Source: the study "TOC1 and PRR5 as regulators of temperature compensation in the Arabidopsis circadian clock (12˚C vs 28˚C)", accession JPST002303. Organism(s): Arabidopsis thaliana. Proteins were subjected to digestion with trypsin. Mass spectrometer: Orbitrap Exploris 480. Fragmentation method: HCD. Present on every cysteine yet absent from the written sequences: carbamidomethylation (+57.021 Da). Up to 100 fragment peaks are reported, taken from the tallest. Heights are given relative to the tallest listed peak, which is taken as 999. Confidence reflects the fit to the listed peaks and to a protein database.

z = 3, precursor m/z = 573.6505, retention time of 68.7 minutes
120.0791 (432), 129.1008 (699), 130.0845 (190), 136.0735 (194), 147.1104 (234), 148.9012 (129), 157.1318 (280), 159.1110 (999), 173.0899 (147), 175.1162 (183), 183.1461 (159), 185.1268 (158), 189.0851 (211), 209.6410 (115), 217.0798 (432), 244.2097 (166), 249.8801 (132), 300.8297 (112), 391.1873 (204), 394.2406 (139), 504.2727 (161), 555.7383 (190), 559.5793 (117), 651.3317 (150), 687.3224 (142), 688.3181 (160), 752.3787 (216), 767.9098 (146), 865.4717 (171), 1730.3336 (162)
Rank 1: ALPESEKVITFISER
Probability correct: 90%
PTMs: none
Chemical formula: C77H127N19O25
Precursor error: +2.7 ppm
Cleavages seen: 7 of 14
Neutral mass: 1717.930 Da
Explained peaks:
120.0791 → imm. F
157.1318 → a2
175.1162 → y1
185.1268 → b2
391.1873 → y3
504.2727 → y4
651.3317 → y5
752.3787 → y6
767.9098 → y13^2+
865.4717 → y7